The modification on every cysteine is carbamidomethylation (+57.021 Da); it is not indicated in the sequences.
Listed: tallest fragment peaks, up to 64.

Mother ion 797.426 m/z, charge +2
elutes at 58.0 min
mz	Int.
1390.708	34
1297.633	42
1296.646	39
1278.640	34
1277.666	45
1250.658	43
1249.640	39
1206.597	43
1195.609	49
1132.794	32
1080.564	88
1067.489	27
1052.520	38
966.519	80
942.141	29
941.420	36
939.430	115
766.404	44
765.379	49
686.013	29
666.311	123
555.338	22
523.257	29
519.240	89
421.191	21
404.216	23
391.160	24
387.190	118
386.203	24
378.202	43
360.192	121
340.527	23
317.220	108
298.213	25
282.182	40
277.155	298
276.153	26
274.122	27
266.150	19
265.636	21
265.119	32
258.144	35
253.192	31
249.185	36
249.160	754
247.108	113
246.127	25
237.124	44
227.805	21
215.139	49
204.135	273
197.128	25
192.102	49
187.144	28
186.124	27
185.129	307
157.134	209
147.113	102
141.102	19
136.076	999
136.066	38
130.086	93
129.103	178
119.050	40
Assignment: IALTDNSIVEQALGK + a sodium ion in place of a proton (+21.982 Da) (site open) (90%)
Protein: Large ribosomal subunit protein uL30y (RPL7B, P60040) | Location: 161-175
Fragment annotation: 129.103 y1-18, 130.086 y1-17, 147.113 y1, 157.134 a2, 185.129 b2, 186.124 y2-18, 204.135 y2, 298.213 b3, 317.220 y3, 766.404 y7, 966.519 y9, 1080.564 y10, 1195.609 y11, 1206.597 b11, 1278.640 y12-18, 1296.646 y12, 1390.708 b13

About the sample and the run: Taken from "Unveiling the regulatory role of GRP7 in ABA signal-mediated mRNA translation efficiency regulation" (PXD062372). The sample was sourced from Arabidopsis thaliana. The study examines how abscisic acid signalling regulates mRNA translation efficiency in Arabidopsis through the RNA-binding proteins GRP7 and GRP8. In this proteomics part, FLAG-tagged ribosomal protein eL18 was immunoprecipitated from transgenic seedlings to identify ribosome-associated proteins, with wild-type Col-0 seedlings as the negative control. Experimental condition: material: seedlings, 3 days old; strain: Col-0; genotype: pACTIN2::FLAG-eL18y transgenic; extract: anti-FLAG immunoprecipitate; method: in-gel digest, nanoLC-MS/MS Q Exactive. The sample was digested using trypsin. Fragmentation used: HCD.